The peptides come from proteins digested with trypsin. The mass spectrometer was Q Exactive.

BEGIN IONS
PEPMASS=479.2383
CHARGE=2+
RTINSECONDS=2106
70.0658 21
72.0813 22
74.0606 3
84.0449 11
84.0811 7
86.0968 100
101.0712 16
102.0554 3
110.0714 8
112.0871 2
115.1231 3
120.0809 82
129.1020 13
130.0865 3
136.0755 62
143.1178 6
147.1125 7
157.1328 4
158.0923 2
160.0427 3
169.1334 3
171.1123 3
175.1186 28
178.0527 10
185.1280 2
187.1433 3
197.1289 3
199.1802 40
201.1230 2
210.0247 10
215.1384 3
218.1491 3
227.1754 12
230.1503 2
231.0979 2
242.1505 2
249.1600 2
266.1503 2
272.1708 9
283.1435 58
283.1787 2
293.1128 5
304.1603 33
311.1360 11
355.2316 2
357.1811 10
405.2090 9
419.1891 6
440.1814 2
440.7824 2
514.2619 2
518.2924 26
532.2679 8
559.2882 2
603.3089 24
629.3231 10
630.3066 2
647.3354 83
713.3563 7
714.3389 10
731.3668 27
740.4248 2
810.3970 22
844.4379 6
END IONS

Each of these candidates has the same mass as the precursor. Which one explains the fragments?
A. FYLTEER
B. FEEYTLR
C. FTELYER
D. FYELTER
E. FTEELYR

The peptide is FYELTER (D). Matches among the b and y ions: 5 for A, 2 for B, 3 for C, 8 for D and 2 for E.

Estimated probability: 99%
Assigned peaks: imm T at 74.0606 | imm E-H2O at 84.0449 | imm L/I at 86.0968 | imm E at 102.0554 | imm R-NH3 at 112.0871 | imm F at 120.0809 | imm Y at 136.0755 | y1-NH3 at 158.0923 | y1 at 175.1186 | internal LT-CO at 187.1433 | internal LT-H2O at 197.1289 | internal LT at 215.1384 | internal TE at 231.0979 | a2 at 283.1435 | internal YE at 293.1128 | y2 at 304.1603 | b2 at 311.1360 | y3 at 405.2090 | b3 at 440.1814 | y4 at 518.2924 | y5-H2O at 629.3231 | y5-NH3 at 630.3066 | y5 at 647.3354 | y6 at 810.3970
Another precursor seems to contribute: LLQALDER (2+, m/z 479.27): b2 at 227.1754 | b3 at 355.2316 | y3 at 419.1891 | y4 at 532.2679 | y5 at 603.3089 | y6 at 731.3668